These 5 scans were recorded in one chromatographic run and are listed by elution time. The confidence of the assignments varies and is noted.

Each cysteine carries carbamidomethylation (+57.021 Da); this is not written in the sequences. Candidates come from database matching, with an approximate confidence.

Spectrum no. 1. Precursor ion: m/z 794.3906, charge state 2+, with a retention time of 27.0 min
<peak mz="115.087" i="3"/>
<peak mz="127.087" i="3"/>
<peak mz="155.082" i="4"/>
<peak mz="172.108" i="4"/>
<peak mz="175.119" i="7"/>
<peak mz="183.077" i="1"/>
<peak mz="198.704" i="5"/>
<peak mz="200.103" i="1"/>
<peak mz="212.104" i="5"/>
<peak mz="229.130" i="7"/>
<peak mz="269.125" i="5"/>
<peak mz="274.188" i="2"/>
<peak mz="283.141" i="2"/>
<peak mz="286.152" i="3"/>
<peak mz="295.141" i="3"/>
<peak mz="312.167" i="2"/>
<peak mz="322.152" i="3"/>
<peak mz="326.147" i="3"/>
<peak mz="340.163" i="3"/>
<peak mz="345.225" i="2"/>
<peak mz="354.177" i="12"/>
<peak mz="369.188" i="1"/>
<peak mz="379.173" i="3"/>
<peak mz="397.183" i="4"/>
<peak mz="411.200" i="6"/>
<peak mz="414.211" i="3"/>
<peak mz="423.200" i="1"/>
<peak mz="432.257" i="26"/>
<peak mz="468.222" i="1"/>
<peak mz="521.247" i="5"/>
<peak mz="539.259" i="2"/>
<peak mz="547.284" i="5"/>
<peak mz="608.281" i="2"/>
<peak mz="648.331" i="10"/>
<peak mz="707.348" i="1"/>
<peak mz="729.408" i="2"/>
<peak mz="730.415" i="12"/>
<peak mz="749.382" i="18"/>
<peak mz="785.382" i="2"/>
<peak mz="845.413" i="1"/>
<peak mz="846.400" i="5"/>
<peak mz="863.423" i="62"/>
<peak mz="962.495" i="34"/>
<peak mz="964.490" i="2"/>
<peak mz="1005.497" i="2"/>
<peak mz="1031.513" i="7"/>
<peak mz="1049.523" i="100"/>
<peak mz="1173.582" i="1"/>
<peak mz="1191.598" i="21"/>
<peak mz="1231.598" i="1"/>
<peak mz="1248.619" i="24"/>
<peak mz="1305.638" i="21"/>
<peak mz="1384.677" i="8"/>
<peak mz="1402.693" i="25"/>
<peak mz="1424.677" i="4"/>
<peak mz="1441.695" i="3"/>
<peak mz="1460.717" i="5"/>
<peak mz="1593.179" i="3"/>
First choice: no peptide assigned

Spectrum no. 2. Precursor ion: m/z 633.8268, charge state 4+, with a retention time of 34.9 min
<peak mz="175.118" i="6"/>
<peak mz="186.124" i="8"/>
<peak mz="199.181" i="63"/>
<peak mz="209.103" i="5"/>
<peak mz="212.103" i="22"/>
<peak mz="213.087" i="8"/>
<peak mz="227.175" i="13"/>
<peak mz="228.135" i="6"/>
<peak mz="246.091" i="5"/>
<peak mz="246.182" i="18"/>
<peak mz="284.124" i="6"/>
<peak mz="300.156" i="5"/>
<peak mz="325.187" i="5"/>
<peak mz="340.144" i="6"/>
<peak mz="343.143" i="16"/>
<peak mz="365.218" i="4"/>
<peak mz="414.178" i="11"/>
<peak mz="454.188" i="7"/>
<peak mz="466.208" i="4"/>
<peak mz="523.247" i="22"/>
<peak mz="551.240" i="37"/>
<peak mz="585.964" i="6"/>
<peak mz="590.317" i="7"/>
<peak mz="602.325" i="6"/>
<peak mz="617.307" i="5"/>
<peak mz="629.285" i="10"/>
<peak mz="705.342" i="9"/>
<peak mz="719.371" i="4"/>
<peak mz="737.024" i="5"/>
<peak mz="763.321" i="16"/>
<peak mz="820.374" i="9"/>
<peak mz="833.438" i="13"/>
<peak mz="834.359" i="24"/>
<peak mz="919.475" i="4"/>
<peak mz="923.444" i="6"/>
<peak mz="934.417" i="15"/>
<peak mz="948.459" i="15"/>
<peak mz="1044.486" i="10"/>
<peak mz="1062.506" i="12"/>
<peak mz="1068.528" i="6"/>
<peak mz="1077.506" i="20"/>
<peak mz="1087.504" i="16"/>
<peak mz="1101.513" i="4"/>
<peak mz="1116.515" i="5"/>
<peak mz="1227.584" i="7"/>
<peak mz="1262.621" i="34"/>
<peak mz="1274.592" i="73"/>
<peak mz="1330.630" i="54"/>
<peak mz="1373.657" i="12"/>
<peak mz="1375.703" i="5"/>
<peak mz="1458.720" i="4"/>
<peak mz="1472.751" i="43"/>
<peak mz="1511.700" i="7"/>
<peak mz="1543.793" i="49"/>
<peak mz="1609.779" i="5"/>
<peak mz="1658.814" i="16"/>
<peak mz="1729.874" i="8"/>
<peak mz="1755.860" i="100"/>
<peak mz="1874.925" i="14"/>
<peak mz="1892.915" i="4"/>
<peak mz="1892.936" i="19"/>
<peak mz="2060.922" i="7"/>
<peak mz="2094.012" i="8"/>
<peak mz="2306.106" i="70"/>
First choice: LIPNMAHPD[+14.0157]APVGKEDKDNTEVK (good)
Mods: methylation on D9 | Molecular formula: C109H178N30O37S | Monoisotopic mass: 2531.2690 Da
Interpreted peaks: 186.124 = internal GK | 199.181 = a2 | 209.103 = internal AH | 212.103 = internal PN | 227.175 = b2 | 246.091 = internal NM | 246.182 = y2 | 325.187 = internal IPN | 340.144 = internal MAH | 343.143 = internal PNM | 414.178 = internal PNMA | 454.188 = internal NMAH | 551.240 = internal PNMAH | 585.964 = y16+++ | 590.317 = y5 | 705.342 = y6 | 737.024 = y20+++ | 833.438 = y7 | 948.459 = y8 | 1077.506 = y9 | 1262.621 = y11 | 1658.814 = y15 | 1874.925 = y17-H2O | 1892.936 = y17 | 2306.106 = y21

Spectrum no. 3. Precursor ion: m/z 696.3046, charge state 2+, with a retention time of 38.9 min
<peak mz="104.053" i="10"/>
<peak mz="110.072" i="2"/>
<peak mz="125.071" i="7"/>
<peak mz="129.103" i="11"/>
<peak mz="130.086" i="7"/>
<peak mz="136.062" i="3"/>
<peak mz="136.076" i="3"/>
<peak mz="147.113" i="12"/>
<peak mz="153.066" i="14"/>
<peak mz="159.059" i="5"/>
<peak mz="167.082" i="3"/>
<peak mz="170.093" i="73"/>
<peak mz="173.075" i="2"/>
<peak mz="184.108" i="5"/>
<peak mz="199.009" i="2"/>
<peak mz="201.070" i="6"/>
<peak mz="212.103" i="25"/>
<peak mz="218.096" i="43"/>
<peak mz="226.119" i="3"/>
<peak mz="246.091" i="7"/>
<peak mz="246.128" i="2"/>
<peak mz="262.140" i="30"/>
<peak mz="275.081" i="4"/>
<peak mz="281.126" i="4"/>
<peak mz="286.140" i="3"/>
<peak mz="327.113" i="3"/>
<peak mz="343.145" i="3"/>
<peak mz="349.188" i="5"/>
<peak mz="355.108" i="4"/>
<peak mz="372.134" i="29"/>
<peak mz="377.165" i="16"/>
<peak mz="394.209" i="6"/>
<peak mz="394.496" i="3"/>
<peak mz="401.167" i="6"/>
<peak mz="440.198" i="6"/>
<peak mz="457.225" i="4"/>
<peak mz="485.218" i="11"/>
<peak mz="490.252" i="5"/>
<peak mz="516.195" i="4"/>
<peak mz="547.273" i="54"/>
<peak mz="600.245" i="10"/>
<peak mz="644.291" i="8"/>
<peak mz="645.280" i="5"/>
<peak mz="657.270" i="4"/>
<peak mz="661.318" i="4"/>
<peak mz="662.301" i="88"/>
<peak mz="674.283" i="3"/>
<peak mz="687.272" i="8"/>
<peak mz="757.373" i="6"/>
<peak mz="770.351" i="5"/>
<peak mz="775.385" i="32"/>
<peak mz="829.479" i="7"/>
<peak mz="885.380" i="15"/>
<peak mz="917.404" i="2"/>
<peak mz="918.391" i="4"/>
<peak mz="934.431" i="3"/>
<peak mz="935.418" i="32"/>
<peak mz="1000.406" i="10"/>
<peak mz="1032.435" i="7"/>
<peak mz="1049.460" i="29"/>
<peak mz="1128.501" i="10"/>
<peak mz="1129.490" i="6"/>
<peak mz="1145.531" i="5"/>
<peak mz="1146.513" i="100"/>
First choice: NMPNCLN[+0.9840]GIDDK (firm)
Mods: deamidation on N7 | Molecular formula: C55H90N16O22S2 | Monoisotopic mass: 1390.5857 Da
Interpreted peaks: 104.053 = Imm-M | 129.103 = y1-H2O | 130.086 = y1-NH3 | 147.113 = y1 | 184.108 = internal PN-CO | 212.103 = internal PN | 218.096 = a2 | 246.091 = b2 | 262.140 = y2 | 275.081 = internal NC | 286.140 = internal LN[+0.9840]G | 343.145 = b3 | 372.134 = internal PNC | 377.165 = y3 | 401.167 = internal N[+0.9840]GID | 485.218 = internal PNCL | 490.252 = y4 | 547.273 = y5 | 600.245 = internal PNCLN[+0.9840] | 644.291 = y6-H2O | 645.280 = y6-NH3 | 657.270 = internal PNCLN[+0.9840]G | 662.301 = y6 | 757.373 = y7-H2O | 775.385 = y7 | 917.404 = y8-H2O | 918.391 = y8-NH3 | 935.418 = y8 | 1032.435 = y9-NH3 | 1049.460 = y9 | 1128.501 = y10-H2O | 1129.490 = y10-NH3 | 1146.513 = y10

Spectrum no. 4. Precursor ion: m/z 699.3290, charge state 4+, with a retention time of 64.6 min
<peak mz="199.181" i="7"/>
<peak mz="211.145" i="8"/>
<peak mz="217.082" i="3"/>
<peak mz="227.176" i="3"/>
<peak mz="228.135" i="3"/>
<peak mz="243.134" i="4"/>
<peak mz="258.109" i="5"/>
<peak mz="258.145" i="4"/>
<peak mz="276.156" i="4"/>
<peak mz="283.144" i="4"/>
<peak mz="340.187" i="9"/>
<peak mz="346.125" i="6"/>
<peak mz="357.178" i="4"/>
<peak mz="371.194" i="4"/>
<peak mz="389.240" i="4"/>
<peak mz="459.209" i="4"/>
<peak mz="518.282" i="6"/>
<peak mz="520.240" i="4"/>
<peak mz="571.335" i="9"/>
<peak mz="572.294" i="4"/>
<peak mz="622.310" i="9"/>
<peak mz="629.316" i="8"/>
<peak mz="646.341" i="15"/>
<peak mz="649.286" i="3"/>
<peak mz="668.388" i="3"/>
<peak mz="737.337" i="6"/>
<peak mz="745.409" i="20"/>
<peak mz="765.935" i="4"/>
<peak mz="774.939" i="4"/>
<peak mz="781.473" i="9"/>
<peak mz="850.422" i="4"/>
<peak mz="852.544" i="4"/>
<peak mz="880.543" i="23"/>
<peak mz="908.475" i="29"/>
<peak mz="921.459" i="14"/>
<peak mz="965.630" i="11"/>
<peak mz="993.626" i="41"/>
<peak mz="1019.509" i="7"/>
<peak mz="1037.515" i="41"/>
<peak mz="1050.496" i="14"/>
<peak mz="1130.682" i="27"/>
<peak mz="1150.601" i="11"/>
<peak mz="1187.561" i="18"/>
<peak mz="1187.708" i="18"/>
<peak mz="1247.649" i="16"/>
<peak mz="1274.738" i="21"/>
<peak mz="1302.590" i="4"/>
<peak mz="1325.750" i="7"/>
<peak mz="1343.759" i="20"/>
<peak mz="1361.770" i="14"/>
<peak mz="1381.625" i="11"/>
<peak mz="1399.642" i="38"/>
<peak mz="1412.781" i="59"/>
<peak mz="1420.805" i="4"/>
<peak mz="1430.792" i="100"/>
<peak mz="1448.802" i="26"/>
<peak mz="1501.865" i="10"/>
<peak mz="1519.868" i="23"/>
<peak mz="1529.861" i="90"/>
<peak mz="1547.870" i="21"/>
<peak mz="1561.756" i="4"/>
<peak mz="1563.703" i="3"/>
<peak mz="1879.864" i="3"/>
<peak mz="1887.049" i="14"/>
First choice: IITDEIEDGVFYPN[+0.9840]HEAIDFYHR (good)
Mods: deamidation on N14 | Molecular formula: C128H180N30O41 | Monoisotopic mass: 2793.2922 Da
Interpreted peaks: 199.181 = a2 | 227.176 = b2 | 572.294 = b5 | 622.310 = y4 | 737.337 = y5 | 850.422 = y6 | 921.459 = y7 | 1050.496 = y8 | 1187.561 = y9 | 1302.590 = y10 | 1381.625 = y11-H2O | 1399.642 = y11

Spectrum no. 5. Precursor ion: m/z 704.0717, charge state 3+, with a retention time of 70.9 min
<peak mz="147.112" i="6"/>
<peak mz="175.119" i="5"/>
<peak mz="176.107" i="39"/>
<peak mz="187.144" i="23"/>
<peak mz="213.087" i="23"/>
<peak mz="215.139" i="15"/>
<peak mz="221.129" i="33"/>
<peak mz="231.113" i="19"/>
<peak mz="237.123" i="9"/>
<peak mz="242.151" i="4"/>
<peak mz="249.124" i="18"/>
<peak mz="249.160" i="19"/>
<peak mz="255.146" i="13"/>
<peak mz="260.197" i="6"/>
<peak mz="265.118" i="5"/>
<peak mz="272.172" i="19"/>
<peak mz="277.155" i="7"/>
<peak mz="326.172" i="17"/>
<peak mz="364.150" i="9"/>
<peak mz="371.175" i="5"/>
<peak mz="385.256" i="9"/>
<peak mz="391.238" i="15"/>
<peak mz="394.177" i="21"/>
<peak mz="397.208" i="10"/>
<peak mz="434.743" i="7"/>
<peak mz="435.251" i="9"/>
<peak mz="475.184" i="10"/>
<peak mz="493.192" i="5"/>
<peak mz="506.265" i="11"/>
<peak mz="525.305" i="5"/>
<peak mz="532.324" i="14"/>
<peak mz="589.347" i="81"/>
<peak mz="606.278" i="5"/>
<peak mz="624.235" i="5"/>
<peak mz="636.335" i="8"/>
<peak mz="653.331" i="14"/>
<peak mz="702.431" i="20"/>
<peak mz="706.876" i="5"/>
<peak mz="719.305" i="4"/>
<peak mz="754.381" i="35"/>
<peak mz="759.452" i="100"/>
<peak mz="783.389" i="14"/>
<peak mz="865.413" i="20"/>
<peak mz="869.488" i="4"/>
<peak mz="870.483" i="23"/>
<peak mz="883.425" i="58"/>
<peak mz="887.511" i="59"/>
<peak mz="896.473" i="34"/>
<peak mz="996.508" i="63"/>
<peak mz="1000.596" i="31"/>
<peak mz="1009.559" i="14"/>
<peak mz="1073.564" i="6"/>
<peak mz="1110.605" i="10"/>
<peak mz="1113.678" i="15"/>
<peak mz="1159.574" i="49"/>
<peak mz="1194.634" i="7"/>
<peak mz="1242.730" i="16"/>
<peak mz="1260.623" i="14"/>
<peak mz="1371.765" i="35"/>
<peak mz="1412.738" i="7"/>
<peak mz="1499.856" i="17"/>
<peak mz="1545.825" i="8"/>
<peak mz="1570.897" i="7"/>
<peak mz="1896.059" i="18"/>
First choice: ITPDIAKEEILQGIGFIPR (firm)
Mods: none | Molecular formula: C97H160N24O28 | Monoisotopic mass: 2109.1834 Da | Termini: one end was not made by the enzyme
Interpreted peaks: 175.119 = y1 | 187.144 = a2 | 213.087 = internal PD | 215.139 = b2 | 242.151 = internal LQ | 255.146 = y2-NH3 | 272.172 = y2 | 326.172 = internal PDI | 385.256 = y3 | 397.208 = internal PDIA | 434.743 = b8++ | 525.305 = internal PDIAK | 532.324 = y4 | 589.347 = y5 | 702.431 = y6 | 759.452 = y7 | 870.483 = y8-NH3 | 887.511 = y8 | 1000.596 = y9 | 1110.605 = b10 | 1113.678 = y10 | 1242.730 = y11 | 1371.765 = y12 | 1499.856 = y13 | 1570.897 = y14 | 1896.059 = y17

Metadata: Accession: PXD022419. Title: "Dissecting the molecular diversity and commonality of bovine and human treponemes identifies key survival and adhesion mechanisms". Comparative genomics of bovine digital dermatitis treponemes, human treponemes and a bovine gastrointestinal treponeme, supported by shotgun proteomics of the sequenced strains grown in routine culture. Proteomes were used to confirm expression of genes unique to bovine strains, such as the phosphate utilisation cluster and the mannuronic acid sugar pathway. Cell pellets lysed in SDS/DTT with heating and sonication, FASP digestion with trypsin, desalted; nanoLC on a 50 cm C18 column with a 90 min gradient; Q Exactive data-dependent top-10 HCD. The sample: organism: Treponema phagedenis; material: cell pellet. Protease used: trypsin. Data were collected on Q Exactive.